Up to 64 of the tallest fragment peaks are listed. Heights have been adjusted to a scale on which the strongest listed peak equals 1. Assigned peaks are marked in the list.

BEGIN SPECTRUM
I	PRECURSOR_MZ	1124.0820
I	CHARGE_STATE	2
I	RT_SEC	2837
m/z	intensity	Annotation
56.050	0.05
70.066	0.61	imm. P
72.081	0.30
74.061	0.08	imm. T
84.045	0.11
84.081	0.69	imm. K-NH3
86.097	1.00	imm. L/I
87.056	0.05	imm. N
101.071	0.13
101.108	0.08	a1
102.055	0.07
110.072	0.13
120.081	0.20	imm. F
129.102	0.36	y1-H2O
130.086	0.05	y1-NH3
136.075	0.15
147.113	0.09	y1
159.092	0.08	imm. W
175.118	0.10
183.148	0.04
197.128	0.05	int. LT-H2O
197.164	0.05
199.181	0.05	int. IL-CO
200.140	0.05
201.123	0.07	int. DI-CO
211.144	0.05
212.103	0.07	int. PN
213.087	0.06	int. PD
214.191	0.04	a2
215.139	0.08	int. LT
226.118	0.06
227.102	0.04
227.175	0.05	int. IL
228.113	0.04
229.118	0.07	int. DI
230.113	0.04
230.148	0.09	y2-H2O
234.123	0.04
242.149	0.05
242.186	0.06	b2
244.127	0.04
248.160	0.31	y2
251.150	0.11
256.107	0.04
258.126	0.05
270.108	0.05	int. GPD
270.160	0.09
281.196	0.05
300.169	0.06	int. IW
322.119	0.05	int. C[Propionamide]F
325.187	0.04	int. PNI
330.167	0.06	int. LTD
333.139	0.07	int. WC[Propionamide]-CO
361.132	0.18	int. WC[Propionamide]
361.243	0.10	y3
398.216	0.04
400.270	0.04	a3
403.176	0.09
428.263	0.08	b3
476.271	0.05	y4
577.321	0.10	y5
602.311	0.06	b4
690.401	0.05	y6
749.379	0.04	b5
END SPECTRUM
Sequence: KIWC[Propionamide]FGPDGTGPNILTDITK
ID confidence: 99%
PTMs: propionamide on C4; Chemical formula: C102H159N25O30S; Calculated mass: 2246.1405 Da; Precursor mass error: +4.0 ppm; Share of listed intensity explained: 72%; Bonds covered: 10 of 19; Species: Homo sapiens; Measured neutral mass: 2246.149 Da; Residues whose order the peaks leave open: K1-I2, G6-I14

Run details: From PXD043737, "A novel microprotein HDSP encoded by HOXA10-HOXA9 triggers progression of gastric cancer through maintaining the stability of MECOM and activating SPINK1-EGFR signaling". Taxonomy: Homo sapiens. Proteins were proteolysed with trypsin. MS/MS on Q Exactive HF, fragmentation by HCD.